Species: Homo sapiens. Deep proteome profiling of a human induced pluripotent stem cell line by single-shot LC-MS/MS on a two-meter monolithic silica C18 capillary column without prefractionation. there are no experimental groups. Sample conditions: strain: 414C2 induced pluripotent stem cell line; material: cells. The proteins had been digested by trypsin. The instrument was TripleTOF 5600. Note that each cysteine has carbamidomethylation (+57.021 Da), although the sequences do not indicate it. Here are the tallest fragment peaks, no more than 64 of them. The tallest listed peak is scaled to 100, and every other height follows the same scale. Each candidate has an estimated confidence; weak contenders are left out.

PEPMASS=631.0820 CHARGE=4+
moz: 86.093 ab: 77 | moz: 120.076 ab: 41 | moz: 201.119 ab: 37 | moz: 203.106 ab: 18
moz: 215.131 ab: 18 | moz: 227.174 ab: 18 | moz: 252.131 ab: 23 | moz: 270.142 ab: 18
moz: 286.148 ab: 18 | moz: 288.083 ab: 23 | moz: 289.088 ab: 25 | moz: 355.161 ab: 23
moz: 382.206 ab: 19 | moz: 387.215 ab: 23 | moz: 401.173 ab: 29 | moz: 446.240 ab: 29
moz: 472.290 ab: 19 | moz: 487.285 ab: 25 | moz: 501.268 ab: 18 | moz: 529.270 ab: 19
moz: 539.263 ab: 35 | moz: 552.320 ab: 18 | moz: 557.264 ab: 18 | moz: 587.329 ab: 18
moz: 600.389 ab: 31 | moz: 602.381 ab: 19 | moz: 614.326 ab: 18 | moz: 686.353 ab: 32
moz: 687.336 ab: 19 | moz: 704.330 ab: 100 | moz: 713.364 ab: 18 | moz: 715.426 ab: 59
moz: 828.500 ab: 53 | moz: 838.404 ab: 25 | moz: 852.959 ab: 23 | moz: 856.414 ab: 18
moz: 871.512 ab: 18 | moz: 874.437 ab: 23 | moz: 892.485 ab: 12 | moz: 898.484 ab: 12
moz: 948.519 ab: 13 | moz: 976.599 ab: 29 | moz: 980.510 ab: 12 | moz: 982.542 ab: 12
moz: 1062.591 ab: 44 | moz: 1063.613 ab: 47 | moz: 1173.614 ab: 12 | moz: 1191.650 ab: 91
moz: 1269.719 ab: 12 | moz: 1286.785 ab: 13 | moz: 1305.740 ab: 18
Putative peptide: TEPATGFIDGDLIESFLDISRPK
Reliability: probable
Modifications: none; Chemical formula: C113H177N27O38; Monoisotopic mass: 2520.2748 Da; Bond coverage: 8 of 22; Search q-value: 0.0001; Species: Homo sapiens; Neutral mass: 2520.299 Da; Residues whose order the peaks leave open: T1-G6, D9-I13, S15-F16, I19-K23
Fragment matches: 600.389 y5; 715.426 y6; 828.500 y7; 1062.591 y9; 1191.650 y10; 852.959 y15++; 557.264 b6; 704.330 b7; 1173.614 y10-H2O; 587.329 y10-H2O++; 203.106 a2; 529.270 a6; 288.083 internal DGD; 401.173 internal IDGD